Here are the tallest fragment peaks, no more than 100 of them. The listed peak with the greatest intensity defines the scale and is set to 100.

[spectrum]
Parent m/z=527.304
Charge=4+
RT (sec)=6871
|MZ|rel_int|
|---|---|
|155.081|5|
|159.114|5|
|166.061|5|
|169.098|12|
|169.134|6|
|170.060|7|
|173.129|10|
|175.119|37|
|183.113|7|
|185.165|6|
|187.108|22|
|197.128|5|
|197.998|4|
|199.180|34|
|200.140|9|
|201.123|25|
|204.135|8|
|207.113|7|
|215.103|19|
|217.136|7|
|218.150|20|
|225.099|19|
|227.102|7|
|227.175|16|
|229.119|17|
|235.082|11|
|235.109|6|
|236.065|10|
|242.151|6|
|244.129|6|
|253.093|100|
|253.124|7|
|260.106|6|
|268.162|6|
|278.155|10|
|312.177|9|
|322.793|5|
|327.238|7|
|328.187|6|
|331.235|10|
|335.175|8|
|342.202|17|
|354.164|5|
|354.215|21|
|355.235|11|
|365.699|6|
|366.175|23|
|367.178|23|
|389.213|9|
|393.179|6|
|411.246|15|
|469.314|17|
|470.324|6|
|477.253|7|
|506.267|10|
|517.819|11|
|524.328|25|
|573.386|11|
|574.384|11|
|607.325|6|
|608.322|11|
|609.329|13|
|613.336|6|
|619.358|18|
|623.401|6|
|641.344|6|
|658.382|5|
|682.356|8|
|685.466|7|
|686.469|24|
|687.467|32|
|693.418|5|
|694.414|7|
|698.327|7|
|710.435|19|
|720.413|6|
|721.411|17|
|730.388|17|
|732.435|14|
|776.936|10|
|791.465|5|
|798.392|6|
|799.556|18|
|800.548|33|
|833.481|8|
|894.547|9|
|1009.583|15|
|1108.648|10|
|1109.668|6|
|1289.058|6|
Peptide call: VDILINSDKVDALSVIVHR
Probability correct: 0.99
Formula: C93H160N26O29 | Matched intensity: 19% | Bond coverage: 13 of 18 | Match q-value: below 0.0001 | Measured neutral mass: 2105.187 Da | Order not fixed by the main ion series: V1-D2, N6-K9, A12-L13
Assignments:
| m/z | ion |
|---|---|
| 175.119 | y1 |
| 187.108 | a2 |
| 215.103 | b2 |
| 312.177 | y2 |
| 328.187 | b3 |
| 411.246 | y3 |
| 524.328 | y4 |
| 623.401 | y5 |
| 710.435 | y6 |
| 776.936 | y14++ |
| 833.481 | y15++ |
| 894.547 | y8 |
| 1009.583 | y9 |
| 1108.648 | y10 |

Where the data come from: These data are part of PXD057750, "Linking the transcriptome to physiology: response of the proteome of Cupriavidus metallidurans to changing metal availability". Taxonomy: Cupriavidus metallidurans CH34. Experimental condition: medium: Tris-buffered mineral salt medium with sodium gluconate. Peptides were generated by digestion with trypsin. Spectra were recorded on Orbitrap Exploris 480 using HCD fragmentation.